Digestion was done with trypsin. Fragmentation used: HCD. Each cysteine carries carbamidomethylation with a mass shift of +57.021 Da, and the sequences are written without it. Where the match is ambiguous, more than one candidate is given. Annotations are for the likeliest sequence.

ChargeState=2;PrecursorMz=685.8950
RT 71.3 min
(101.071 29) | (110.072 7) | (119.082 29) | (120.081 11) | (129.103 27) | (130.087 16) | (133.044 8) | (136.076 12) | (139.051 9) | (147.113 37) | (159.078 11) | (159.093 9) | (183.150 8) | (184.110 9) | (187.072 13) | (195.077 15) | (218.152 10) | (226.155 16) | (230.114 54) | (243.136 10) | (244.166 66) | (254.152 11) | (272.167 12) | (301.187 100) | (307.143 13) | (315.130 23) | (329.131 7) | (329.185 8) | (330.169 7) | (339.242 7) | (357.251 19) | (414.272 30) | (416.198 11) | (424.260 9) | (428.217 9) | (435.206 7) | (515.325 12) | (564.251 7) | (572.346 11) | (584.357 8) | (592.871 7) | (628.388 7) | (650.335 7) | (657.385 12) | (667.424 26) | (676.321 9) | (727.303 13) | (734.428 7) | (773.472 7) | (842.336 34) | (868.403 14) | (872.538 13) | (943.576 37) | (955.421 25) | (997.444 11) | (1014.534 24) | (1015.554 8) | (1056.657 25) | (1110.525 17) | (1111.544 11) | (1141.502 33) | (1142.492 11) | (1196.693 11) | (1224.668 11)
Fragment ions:
147.113 → y1
357.251 → y3
773.472 → y6
872.538 → y7
943.576 → y8
1056.657 → y9
592.871 → y10^2+
628.388 → y11^2+
187.072 → b2
315.130 → b3
428.217 → b4
1014.534 → b9
1224.668 → b11
129.103 → y1-18
130.087 → y1-17
339.242 → y3-18
584.357 → y10-17^2+
159.078 → a2
101.071 → Q immonium
136.076 → Y immonium
Rank 1: DAQLAVRPYPLK (prob. 99%)
PTMs: none | Chemical formula: C63H103N17O17 | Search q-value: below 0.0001 | Order not shown by the fragments: R7-Y9, P10-L11